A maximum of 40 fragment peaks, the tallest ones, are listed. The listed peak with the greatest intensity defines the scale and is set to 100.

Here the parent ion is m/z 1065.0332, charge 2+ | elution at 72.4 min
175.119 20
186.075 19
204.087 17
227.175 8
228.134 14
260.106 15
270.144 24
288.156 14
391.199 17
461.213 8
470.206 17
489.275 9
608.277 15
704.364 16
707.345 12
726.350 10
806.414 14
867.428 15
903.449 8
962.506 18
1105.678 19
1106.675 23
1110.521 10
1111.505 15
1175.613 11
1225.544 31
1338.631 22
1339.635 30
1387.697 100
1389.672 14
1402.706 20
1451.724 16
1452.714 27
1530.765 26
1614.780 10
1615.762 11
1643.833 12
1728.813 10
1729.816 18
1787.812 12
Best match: SSIINYLLDNEYSQNSLR
Confidence: 0.99
Mods: none
Formula: C92H145N25O33
Bond coverage: 11 of 17
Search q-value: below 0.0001
Protein: Sarcalumenin (LOC103507509, A0A1S3CY59)
Measured neutral mass: 2128.052 Da
Stretches of unproven order: S1-I3, N10-E11, S13-Q14, N15-L17
Fragment assignments:
mz,ion
175.119,y1+
270.144,b3-H2O+
288.156,b3+
391.199,internal INY
489.275,y4+
704.364,y6+
726.350,y12++
867.428,y7+
1110.521,y9+
1225.544,y10+
1338.631,y11+
1339.635,y11+ M+1
1451.724,y12+
1614.780,y13+
1728.813,y14+
1729.816,y14+ M+1

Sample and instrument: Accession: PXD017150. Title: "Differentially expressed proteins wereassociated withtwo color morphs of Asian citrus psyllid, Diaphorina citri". The sample originates from Diaphorina citri. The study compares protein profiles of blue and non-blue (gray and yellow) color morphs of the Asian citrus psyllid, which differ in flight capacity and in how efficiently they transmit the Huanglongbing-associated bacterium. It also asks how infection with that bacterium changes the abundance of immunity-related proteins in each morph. Peptides were produced with trypsin as the protease. What were the spectra measured on? Q Exactive.